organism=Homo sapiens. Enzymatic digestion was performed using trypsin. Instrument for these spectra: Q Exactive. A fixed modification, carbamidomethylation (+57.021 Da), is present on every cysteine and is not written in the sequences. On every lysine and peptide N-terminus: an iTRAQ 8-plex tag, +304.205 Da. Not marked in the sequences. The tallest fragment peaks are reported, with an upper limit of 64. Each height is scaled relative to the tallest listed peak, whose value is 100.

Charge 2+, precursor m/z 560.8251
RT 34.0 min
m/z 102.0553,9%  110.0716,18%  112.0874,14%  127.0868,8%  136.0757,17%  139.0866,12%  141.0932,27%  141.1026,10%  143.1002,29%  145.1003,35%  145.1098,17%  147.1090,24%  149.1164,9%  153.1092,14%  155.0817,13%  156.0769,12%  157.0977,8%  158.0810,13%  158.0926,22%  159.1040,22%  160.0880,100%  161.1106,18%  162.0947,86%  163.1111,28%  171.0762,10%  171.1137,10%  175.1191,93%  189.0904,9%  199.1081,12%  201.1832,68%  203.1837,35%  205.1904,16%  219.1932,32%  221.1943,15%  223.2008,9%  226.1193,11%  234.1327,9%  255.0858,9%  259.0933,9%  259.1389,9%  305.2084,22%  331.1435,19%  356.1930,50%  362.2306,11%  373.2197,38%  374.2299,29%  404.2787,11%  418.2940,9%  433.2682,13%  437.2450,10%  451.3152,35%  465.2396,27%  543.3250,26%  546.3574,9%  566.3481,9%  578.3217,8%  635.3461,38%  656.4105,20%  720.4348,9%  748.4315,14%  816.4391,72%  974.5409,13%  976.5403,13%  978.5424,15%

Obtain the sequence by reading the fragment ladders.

The precursor at m/z 560.8251 with charge 2+ has a neutral mass of 1119.636 Da.

y series, C-terminal residue first, counted from water plus a proton (19.018):
y1 175.1191: +156.1013 = R
y3 373.2197: +198.1006 = possibly P + T
y5 543.3250: +170.1053 = possibly A + V, or G + L/I
y6 656.4105: +113.0855 = L/I
Last y ion to MH+: 464.23 = C(+57.02) with the terminal +304.21

b ladder from the N-terminus, baseline proton = 1.007:
b1 465.2396: +464.2323 = C(+57.02) with the terminal +304.21
b2 578.3217: +113.0821 = L/I
b3 635.3461: +57.0244 = G
b4 748.4315: +113.0854 = L/I
Difference between MH+ less water and the last b ion: 354.20 = a stretch of undetermined residues

The steps fix CLGL[198.1006 Da]R, where a mass stands for residues that they leave open. Read L as L or I.

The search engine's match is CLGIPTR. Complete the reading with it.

198.1006 Da is PT, whose residues add up to 198.100.
Peptide mass: 1119.638 Da (calculated).

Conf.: 95%
Interpreted peaks:
R-NH3 immonium	112.0874
y1-NH3	158.0926
y1	175.1191
y2-NH3	259.1389
y3-NH3	356.1930
y3	373.2197
a1	437.2450
b1	465.2396
y5	543.3250
b2	578.3217
b3	635.3461
y6	656.4105
a4	720.4348
b4	748.4315